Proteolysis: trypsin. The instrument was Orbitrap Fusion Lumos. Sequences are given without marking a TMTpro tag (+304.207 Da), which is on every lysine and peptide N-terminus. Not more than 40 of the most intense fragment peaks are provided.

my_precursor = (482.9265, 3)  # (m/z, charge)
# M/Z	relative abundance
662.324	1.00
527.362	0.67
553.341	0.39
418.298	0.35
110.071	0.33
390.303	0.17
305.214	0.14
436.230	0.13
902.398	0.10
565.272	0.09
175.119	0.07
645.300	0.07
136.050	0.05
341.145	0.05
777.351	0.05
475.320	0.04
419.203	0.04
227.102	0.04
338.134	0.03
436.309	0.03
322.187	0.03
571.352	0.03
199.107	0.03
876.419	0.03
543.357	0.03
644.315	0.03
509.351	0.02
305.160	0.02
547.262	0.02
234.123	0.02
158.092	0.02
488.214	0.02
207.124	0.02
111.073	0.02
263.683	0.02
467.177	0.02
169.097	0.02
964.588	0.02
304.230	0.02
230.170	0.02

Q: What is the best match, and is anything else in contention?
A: LH[Oxidation]VDPENFR - 90%

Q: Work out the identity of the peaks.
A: y5 662.32, b2-H2O 553.34, b1 418.30, immonium H 110.07, a1 390.30, whole tag 305.21, y3 436.23, y4 565.27, y1 175.12, y5-NH3 645.30, int. PEN 341.15, y6 777.35, y3-NH3 419.20, int. PE 227.10, y2 322.19, b2 571.35, int. PE-CO 199.11, y7 876.42, a2 543.36, y5-H2O 644.32, y2-NH3 305.16, y4-H2O 547.26, y1-NH3 158.09, int. PENF 488.21, immonium H isotope 111.07

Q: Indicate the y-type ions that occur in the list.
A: y1, y2, y3, y4, y5, y6 and y7.